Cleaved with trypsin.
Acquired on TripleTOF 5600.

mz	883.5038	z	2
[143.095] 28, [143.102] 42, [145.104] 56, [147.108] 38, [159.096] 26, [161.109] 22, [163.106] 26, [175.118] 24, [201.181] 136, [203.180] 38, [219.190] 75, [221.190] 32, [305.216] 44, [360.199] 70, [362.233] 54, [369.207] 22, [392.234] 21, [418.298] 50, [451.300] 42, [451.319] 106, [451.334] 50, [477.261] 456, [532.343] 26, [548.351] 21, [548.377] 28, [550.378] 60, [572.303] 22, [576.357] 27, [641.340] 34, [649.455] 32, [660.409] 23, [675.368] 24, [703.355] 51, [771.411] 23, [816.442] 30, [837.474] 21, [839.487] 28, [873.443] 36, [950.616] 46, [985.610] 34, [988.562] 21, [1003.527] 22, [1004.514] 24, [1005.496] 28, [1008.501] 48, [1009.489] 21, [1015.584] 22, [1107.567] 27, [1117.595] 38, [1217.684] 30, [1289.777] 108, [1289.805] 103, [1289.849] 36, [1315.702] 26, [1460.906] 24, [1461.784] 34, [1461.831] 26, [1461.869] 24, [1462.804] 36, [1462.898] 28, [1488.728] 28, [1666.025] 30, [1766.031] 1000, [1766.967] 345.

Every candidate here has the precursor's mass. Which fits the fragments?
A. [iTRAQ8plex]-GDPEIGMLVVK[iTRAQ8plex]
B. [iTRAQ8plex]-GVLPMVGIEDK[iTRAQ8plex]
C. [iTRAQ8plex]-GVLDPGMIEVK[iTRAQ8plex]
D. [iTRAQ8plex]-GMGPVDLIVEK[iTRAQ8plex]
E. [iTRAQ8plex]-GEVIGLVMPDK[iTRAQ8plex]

Choice A, [iTRAQ8plex]-GDPEIGMLVVK[iTRAQ8plex].

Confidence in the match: confident, 99%
Labelled peaks:
| m/z | ion |
|---|---|
| 451.319 | y(1) |
| 550.378 | y(2) |
| 649.455 | y(3) |
| 532.343 | y(7)++ |
| 1289.777 | y(9) |
| 362.233 | b(1) |
| 477.261 | b(2) |
| 703.355 | b(4) |
| 816.442 | b(5) |
| 1004.514 | b(7) |
| 1117.595 | b(8) |
| 1766.031 | precursor |